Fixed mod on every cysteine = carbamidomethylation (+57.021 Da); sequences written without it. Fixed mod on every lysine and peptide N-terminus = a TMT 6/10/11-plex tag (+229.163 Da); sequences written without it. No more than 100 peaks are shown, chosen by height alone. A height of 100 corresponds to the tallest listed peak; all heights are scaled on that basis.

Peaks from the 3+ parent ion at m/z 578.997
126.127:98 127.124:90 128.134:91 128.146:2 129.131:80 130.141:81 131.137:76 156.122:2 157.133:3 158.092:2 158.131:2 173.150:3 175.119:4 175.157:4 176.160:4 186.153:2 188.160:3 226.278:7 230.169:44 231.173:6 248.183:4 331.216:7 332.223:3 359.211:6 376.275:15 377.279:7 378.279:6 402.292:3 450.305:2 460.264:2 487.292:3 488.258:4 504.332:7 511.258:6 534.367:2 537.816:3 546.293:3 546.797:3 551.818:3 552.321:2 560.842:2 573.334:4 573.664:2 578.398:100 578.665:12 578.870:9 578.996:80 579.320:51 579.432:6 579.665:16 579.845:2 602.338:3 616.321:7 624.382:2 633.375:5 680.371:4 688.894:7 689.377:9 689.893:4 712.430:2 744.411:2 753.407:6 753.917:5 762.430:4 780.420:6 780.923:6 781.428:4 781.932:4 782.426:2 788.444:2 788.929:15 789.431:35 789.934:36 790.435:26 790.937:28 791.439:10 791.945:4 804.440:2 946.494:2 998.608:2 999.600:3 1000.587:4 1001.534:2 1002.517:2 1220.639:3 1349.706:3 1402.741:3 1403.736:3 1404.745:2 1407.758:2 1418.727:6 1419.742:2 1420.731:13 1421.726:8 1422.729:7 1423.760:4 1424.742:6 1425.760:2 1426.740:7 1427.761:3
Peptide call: EEQKEEQK, probability 99%
Modified residues: only the fixed ones; Molecular formula: C66[13C]12H130N15[15N]3O25; Explained intensity: 50%; Bond coverage: 7 of 7; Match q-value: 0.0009; Order not fixed by the main ion series: none
Peak labels: 126.127 is reporter ion; 127.124 is reporter ion; 128.134 is reporter ion; 129.131 is reporter ion; 130.141 is reporter ion; 131.137 is reporter ion; 230.169 is tag ion; 231.173 is tag ion isotope; 331.216 is a1; 359.211 is b1; 376.275 is y1; 377.279 is y1 isotope; 460.264 is a2; 487.292 is b4(2+); 488.258 is b2; 504.332 is y2; 551.818 is b5(2+); 552.321 is b5(2+) isotope; 573.334 is parent-NH3(3+); 573.664 is parent-NH3(3+) isotope; 616.321 is b3; 624.382 is y6(2+); 633.375 is y3; 680.371 is b7(2+); 688.894 is y7(2+); 744.411 is y4-H2O; 762.430 is y4

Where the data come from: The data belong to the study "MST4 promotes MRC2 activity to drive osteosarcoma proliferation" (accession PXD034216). Organism: Homo sapiens. Conditions of this sample: strain: SaOS-2; material: osteosarcoma cells; tmt mix: MST4 overexpression and empty vector control, three replicates each. The digestion used trypsin. These are HCD spectra acquired on Orbitrap Fusion.